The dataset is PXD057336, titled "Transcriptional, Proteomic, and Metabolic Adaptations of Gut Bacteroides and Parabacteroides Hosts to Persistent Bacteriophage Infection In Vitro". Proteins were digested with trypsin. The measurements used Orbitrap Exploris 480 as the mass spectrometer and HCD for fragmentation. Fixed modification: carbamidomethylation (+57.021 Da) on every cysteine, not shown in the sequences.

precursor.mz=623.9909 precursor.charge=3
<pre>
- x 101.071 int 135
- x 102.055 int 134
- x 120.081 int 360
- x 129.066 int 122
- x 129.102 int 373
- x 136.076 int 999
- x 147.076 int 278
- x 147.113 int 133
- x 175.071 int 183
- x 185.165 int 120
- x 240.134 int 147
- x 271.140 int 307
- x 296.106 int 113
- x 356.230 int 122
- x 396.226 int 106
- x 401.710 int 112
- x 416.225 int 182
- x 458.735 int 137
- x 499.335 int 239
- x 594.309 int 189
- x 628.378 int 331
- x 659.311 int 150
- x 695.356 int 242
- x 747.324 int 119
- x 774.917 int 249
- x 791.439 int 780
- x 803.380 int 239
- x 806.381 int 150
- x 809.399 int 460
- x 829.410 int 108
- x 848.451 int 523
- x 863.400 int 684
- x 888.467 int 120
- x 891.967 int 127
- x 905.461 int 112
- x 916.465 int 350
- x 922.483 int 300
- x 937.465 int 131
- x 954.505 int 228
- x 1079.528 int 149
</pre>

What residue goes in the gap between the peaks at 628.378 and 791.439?
gap=163.061; residue=tyrosine (Y); residue mass=163.063

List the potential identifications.
1. SSFNRPNLYYEVRPK | 0.99

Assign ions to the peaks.
immonium E: 102.055
immonium F: 120.081
y(1)-H2O: 129.102
immonium Y: 136.076
a(2): 147.076
y(1): 147.113
b(2): 175.071
y(6)^2+: 396.226
b(8)^2+: 458.735
y(4): 499.335
y(5): 628.378
y(12)^2+: 774.917
y(6): 791.439
b(7): 803.380
y(13)^2+: 848.451
a(8): 888.467
y(14)^2+: 891.967
b(8): 916.465
y(7): 954.505
b(9): 1079.528
Probable co-eluting peptide: VGNIGFNEPGSR [z=2] - b(3) 271.140, y(4) 416.225, y(6) 659.311, y(7) 806.381, y(8) 863.400